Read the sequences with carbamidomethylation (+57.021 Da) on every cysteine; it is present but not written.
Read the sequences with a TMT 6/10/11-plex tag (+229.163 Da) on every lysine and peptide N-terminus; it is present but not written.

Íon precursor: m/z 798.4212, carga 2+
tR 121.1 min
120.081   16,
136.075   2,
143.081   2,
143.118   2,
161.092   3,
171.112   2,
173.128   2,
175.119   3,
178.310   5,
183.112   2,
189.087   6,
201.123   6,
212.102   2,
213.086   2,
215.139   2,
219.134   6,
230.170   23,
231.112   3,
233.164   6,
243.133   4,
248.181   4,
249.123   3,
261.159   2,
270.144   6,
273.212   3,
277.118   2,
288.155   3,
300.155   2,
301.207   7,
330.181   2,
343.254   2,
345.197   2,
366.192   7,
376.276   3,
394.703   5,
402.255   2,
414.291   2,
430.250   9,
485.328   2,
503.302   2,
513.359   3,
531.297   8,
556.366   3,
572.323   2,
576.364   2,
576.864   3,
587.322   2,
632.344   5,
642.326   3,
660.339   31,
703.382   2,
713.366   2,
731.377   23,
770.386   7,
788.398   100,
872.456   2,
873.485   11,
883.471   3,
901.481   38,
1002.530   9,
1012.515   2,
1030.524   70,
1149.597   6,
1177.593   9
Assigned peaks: 219.134 y2, 301.207 b1, 430.250 b2, 531.297 b3, 660.339 b4, 731.377 b5, 788.398 b6, 901.481 b7, 1030.524 b8, 1177.593 b9, 201.123 y2-H2O, 288.155 y3-H2O, 642.326 b4-H2O, 713.366 b5-H2O, 770.386 b6-H2O, 883.471 b7-H2O, 1012.515 b8-H2O, 273.212 a1, 402.255 a2, 503.302 a3, 632.344 a4, 703.382 a5, 873.485 a7, 1002.530 a8, 1149.597 a9, 143.118 int GL-CO, 161.092 int ST-CO, 171.112 int GL, 189.087 int ST, 215.139 int LE-CO, 233.164 int FI-CO, 243.133 int LE, 249.123 int EF-CO, 261.159 int FI, 277.118 int EF, 300.155 int GLE, 120.081 F immonium, 230.170 cleaved tag
Plausible peptides:
#1 AETEAGLEFISTV - 0.99
Calculated mass: 1594.8293 Da | Intensity explained: 85% | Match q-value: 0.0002 | Protein: Microsomal triglyceride transfer protein large subunit (Mttp, O08601) | Position in protein: 804-816 | Species: Mus musculus | Termini: one end was not made by the enzyme | Order taken from the database: I10-S11, T12-V13

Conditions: The analysed material came from Mus musculus. Sample details: material: jejunal tissue. The proteins were cleaved with trypsin. The peptide ions were fragmented by HCD; the mass spectrometer was Orbitrap Fusion Lumos.